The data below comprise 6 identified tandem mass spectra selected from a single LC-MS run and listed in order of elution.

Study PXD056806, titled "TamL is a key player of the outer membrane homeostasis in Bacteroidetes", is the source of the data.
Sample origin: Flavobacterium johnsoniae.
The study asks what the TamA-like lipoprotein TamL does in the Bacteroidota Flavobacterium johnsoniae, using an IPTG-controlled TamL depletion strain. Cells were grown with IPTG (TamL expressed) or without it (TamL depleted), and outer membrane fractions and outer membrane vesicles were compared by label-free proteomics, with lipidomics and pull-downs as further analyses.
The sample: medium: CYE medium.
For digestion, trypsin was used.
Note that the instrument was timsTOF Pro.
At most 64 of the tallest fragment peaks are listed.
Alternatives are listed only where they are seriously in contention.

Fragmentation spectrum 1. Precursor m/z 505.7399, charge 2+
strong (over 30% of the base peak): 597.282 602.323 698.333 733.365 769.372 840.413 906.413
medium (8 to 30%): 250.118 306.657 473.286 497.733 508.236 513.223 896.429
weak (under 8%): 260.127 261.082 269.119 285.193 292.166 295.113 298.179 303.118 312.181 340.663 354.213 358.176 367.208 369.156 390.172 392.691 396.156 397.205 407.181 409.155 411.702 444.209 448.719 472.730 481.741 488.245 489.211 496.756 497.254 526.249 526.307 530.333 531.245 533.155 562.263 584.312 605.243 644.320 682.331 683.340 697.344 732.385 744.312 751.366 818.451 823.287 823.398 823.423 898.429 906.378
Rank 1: NYMEAVQR
ID confidence: 0.99
Not ruled out: none found
Explained peaks:
  250.12 a2+
  409.16 b3+
  448.72 y7++
  473.29 y4+
  584.31 y5-H2O+
  602.32 y5+
  733.37 y6+
  896.43 y7+

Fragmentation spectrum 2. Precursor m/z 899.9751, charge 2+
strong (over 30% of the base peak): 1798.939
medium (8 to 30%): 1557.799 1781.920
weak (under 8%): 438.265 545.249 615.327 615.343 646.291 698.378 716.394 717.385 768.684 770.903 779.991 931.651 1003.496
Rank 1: QIPVTEKGTETPEIEK
ID confidence: 0.90
Not ruled out: none found
Explained peaks:
  438.27 b4+
  615.33 y5+
  698.38 y6-H2O+
  716.39 y6+
  770.90 y14-NH3++
  1003.50 y9+
  1557.80 y14+
  1798.94 precursor+

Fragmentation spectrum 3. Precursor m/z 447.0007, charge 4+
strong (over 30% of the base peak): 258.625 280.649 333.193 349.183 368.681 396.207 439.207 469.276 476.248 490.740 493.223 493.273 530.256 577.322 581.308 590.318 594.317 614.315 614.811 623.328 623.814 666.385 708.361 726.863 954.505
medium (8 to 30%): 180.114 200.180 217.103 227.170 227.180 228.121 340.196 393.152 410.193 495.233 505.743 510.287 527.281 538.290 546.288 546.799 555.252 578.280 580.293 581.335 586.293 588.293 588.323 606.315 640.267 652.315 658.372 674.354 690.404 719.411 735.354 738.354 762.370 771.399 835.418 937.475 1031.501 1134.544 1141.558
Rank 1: IIANKPGHFVNTQFAK
ID confidence: 0.90
Not ruled out: none found
Explained peaks:
  227.18 b2+
  340.20 NKP internal
  439.21 PGHF internal
  476.25 y4-NH3+
  493.27 y4+
  546.29 y9++
  594.32 y5+
  614.32 y11-H2O++
  614.81 y11-NH3++
  623.33 y11++
  708.36 y6+
  771.40 y14-NH3++
  937.48 y8-NH3+
  954.51 y8+

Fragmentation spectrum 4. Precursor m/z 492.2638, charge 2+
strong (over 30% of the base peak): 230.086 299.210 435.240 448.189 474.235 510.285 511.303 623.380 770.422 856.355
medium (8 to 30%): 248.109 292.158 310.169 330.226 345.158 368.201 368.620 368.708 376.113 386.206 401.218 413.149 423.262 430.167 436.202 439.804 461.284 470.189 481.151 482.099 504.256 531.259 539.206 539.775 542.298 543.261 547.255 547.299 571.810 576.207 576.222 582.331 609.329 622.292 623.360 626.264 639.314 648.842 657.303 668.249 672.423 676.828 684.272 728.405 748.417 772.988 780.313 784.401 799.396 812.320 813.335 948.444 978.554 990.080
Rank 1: GGVM[Oxidation]ISYKL
ID confidence: 0.99
Not ruled out: none found
Explained peaks:
  423.26 y3+
  435.24 y7++
  474.24 b5+
  510.29 y4+
  543.26 b6-H2O+
  623.38 y5+
  770.42 y6+

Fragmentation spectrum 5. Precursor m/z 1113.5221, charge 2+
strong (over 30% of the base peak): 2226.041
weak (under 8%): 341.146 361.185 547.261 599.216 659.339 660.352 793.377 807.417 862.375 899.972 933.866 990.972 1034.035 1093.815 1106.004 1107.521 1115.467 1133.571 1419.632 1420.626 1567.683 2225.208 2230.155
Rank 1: VFYHLFPNAFQPGSEMDAR
ID confidence: 0.90
Not ruled out: none found
Explained peaks:
  361.19 y3+
  547.26 b4+
  660.35 b5+
  807.42 b6+
  862.38 y8+
  1419.63 y13+
  1420.63 y13+ M+1
  2226.04 precursor+

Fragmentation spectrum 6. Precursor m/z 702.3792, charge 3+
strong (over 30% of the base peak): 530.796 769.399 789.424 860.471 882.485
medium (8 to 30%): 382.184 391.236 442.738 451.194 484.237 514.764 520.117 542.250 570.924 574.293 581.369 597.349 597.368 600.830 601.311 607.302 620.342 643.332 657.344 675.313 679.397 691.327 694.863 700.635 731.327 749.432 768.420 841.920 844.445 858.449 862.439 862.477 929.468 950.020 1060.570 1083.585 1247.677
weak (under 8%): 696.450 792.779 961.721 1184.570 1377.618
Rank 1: RPLEC[Carbamidomethyl]LLYTVAGNNLPFK
ID confidence: 0.90
Not ruled out: none found
Explained peaks:
  391.24 y3+
  514.76 b8-NH3++
  530.80 y10++
  769.40 b6+
  789.42 y7+
  860.47 y8+
  882.49 b7+
  1060.57 y10+